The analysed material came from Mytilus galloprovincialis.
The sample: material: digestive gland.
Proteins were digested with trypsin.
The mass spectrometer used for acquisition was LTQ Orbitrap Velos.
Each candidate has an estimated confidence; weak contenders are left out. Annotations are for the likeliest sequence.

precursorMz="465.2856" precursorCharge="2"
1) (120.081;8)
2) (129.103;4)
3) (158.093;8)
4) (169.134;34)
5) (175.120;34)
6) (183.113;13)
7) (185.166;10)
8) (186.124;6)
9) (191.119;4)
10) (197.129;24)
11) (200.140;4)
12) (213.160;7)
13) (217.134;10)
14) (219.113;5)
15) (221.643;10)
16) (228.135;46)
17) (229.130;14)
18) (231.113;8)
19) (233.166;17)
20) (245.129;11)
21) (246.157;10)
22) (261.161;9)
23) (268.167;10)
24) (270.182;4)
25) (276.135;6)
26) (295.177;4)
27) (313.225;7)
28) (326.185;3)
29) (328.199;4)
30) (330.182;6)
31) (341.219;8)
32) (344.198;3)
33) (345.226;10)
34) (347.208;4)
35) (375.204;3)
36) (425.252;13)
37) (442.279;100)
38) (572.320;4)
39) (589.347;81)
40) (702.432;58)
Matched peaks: 175.120 y1; 246.157 y2; 345.226 y3; 442.279 y4; 221.643 y4^2+; 589.347 y5; 295.177 y5^2+; 702.432 y6; 228.135 b3; 341.219 b4; 158.093 y1-NH3; 229.130 y2-NH3; 328.199 y3-NH3; 425.252 y4-NH3; 572.320 y5-NH3; 200.140 a3; 313.225 a4; 169.134 int(PV-CO); 185.166 int(VL-CO); 197.129 int(PV); 213.160 int(VL); 217.134 int(FP-CO); 233.166 int(LF-CO); 245.129 int(FP); 261.161 int(LF); 268.167 int(PVA); 270.182 int(GVL); 344.198 int(FPV); 120.081 imm F
Putative peptide: AGVLFPVAR - 99%
Modified residues: none; Molecular formula: C44H72N12O10; Monoisotopic mass: 928.5494 Da; Cleavages seen: 6 of 8; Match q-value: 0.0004; Neutral mass: 928.557 Da; Residues the ladder does not order: A1-V3